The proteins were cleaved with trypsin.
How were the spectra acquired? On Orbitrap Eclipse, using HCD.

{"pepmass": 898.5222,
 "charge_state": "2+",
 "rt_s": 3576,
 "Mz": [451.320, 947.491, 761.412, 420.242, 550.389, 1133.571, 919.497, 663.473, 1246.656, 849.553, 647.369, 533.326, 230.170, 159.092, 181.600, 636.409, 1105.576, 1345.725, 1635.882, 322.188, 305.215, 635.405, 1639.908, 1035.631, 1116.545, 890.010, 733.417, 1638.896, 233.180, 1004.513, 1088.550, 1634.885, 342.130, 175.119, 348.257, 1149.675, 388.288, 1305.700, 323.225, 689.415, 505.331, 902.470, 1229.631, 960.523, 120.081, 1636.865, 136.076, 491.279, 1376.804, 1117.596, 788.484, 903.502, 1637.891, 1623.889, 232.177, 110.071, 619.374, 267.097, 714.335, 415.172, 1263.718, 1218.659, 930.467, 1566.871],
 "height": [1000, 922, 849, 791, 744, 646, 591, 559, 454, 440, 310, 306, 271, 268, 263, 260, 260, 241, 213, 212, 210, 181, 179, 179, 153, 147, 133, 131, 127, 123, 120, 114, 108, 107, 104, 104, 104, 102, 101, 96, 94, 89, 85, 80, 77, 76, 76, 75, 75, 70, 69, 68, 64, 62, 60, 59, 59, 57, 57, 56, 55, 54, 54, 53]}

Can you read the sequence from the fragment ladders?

Taking the precursor at m/z 898.5222 with its charge of 2+, we get a neutral mass of 1795.030 Da.

y ions, from the C-terminus, starting at water plus a proton (19.018):
y1 451.320: +432.302 = K(+304.21)
y2 550.389: +99.069 = V
y3 663.473: +113.084 = L/I
y4 849.553: +186.080 = W
y5 1035.631: +186.078 = W
y6 1149.675: +114.044 = N
y7 1263.718: +114.043 = N
y8 1376.804: +113.086 = L/I
Final y -> MH+: 419.23 = D with the terminal +304.21

b ladder, read from the N-terminal end, beginning with a proton (1.007):
b1 420.242: +419.235 = D with the terminal +304.21
b2 533.326: +113.084 = L/I
b3 647.369: +114.043 = N
b4 761.412: +114.043 = N
b5 947.491: +186.079 = W
b6 1133.571: +186.080 = W
b7 1246.656: +113.085 = L/I
b8 1345.725: +99.069 = V
From the end of the b ladder to the whole peptide (MH+, less water): 432.30 = K(+304.21)

Match: [TMTpro]-DINNWWIVK[TMTpro], calculated mass 1795.028 Da. Note that the steps do not separate L from I.

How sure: very high
Peak assignments: 159.092 W immonium, 305.215 cleaved tag, 415.172 int NNW, 420.242 b1, 451.320 y1, 505.331 a2, 533.326 b2, 550.389 y2, 619.374 a3, 647.369 b3, 663.473 y3, 733.417 a4, 761.412 b4, 849.553 y4, 890.010 parent-NH3^2, 919.497 a5, 930.467 b5-NH3, 947.491 b5, 1035.631 y5, 1105.576 a6, 1116.545 b6-NH3, 1133.571 b6, 1149.675 y6, 1218.659 a7, 1229.631 b7-NH3, 1246.656 b7, 1263.718 y7, 1345.725 b8, 1376.804 y8